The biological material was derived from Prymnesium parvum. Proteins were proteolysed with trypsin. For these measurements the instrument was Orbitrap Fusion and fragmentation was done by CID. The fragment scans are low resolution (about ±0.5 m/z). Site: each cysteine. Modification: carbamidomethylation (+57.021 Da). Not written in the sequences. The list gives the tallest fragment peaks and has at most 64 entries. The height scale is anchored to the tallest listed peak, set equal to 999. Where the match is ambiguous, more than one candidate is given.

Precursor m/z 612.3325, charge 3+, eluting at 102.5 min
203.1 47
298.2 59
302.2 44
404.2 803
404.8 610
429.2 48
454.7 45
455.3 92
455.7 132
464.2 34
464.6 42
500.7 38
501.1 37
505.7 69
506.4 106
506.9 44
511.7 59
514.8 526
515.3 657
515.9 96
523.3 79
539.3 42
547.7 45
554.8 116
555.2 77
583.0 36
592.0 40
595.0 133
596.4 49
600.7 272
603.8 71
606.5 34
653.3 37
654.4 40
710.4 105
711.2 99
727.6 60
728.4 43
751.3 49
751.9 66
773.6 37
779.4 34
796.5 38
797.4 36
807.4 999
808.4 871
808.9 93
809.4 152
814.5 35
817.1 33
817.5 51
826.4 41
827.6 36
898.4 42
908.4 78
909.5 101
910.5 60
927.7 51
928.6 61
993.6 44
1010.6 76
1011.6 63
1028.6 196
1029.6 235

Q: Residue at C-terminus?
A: Lysine, symbol K.

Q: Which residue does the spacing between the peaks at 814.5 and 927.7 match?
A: The step is 113.2; leucine or isoleucine (L/I) has residue mass 113.1 and matches it.

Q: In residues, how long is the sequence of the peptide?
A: The peptide is 19 residues long.

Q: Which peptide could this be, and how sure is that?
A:
1. TTLLNALSLTPGGGTAYGK (99%)

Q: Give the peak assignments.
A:
b2 203.1
b3-H2O 298.2
y9 2+ 404.2
b4 429.2
y10 2+ 454.7
b9-H2O 2+ or b9-NH3 2+ 455.7
b10 2+ 514.8
y5 539.3
y12 2+ 554.8
y7 653.3
y8 710.4
b7 727.6
b8-H2O 796.5
y9 807.4
b8 814.5
y10 908.4
b9-H2O 909.5
b9-H2O iso1 910.5
b9 927.7
b10 1028.6